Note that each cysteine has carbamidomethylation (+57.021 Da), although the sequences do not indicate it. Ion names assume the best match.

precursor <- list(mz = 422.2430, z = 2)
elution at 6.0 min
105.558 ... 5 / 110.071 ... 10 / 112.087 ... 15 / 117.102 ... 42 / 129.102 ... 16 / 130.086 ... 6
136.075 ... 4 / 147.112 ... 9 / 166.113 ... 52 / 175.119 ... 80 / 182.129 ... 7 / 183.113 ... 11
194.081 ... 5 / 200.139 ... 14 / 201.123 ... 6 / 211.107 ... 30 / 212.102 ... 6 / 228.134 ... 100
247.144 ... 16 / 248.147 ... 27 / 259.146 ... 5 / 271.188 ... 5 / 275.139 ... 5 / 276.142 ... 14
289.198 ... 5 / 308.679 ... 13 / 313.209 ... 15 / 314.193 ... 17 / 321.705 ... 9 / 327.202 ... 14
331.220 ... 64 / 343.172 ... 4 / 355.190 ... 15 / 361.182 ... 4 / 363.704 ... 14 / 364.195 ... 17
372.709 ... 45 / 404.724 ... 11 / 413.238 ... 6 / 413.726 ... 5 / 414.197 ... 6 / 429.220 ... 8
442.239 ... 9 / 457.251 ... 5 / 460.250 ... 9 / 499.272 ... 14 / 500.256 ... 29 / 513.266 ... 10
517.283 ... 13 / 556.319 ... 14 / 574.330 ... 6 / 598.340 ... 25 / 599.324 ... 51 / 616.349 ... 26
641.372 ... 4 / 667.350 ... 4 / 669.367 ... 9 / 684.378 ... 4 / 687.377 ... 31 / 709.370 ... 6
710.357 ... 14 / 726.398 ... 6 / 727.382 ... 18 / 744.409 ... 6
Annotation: y1 175.119 | y2 331.220 | y4 517.283 | y4^2+ 259.146 | y5 616.349 | y5^2+ 308.679 | y6 744.409 | y6^2+ 372.709 | b2 228.134 | b3 327.202 | b5 513.266 | b6 669.367 | y2-H2O 313.209 | y2-NH3 314.193 | y3-NH3 429.220 | y4-H2O 499.272 | y4-NH3 500.256 | y5-H2O 598.340 | y5-NH3 599.324 | y6-H2O 726.398 | y6-NH3 727.382 | y6-H2O^2+ 363.704 | y6-NH3^2+ 364.195 | b2-NH3 211.107 | a2 200.139 | a6 641.372 | parent-H2O^2+ 413.238 | parent-NH3^2+ 413.726 | int. ADR 343.172 | int. QVAD 414.197 | int. VADR 442.239 | imm. R-NH3 112.087
Best hit: VQVADRR 99%
Precursor mass error: -0.9 ppm
Share of listed intensity explained: 64%
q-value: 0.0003
Precursor neutral mass: 842.471 Da
Stretches of unproven order: A4-D5

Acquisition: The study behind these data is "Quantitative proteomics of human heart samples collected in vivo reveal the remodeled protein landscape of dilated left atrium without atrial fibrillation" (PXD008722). Species of origin: Homo sapiens. Conditions of this sample: material: right atrium biopsy; clinical group: mitral valve regurgitation; fraction: 10. Enzyme: trypsin. Fragmentation: HCD; instrument: Q Exactive.